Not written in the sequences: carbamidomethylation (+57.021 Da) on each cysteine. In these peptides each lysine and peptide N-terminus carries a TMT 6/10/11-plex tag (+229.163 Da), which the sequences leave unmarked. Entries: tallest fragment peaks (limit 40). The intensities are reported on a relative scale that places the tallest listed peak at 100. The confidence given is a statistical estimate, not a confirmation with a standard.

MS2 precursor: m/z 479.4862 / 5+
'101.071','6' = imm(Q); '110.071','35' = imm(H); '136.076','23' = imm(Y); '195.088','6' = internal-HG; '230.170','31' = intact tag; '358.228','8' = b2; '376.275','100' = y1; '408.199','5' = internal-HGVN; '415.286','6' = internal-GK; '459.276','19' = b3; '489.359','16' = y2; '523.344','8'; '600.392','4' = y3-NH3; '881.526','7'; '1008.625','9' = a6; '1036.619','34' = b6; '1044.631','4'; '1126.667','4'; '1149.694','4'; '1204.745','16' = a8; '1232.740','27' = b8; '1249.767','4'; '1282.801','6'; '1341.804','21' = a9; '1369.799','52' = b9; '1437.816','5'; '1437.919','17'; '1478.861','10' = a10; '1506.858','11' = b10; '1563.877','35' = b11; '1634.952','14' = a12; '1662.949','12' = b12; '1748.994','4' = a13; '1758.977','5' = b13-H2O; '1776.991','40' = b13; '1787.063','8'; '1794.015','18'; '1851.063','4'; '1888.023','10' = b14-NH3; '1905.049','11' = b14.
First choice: GATYGKPVHHGVNQLK
How sure: 99%
Other candidates: none found
PTMs: only the fixed ones | Elemental formula: C100[13C]12H180N27[15N]3O27 | Calculated mass: 2392.3948 Da | Matched intensity: 87% | Bond coverage: 11 of 15 | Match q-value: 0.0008 | Neutral mass: 2392.395 Da | Stretches of unproven order: G1-A2, Y4-K6, P7-V8

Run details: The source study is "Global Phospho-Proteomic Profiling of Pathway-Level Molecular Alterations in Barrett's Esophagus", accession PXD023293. Origin (species): Homo sapiens. Conditions of this sample: material: esophageal biopsy; multiplexed: Barrett's esophagus, paired adjacent normal and non-Barrett's control biopsies. Digested with trypsin. Data were collected on Q Exactive HF-X. The software merged each recognised isotope cluster into one peak at charge 1.